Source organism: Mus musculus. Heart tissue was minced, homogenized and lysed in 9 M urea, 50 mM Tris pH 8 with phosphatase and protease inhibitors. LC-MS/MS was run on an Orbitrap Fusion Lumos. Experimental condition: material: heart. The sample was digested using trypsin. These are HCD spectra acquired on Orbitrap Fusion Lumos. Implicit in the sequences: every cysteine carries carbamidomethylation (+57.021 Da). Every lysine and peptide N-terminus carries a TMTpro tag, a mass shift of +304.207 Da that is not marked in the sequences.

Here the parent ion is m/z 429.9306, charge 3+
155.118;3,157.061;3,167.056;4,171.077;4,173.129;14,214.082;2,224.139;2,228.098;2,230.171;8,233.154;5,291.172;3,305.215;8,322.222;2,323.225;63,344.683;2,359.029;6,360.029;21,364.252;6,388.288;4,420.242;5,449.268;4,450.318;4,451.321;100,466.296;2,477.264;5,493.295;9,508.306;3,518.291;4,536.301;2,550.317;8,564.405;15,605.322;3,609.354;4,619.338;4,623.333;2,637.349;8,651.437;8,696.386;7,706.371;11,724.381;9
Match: TSGSSIK - 98%
Theoretical neutral mass: 1286.7691 Da; Precursor mass error: +0.7 ppm; Explained intensity: 50%; Backbone bonds with an ion: 5 of 6; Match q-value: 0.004; Protein match: ATP synthase F(1) complex subunit epsilon, mitochondrial (Atp5f1e, P56382); Taxon: Mus musculus; Measured neutral mass: 1286.770 Da; Order not fixed by the main ion series: T1-S2
Fragment annotation:
451.32: y1
564.41: y2
706.37: b5-H2O
724.38: b5
493.30: b2
651.44: y3
305.22: intact tag
550.32: b3
637.35: b4
696.39: a5
609.35: a4
619.34: b4-H2O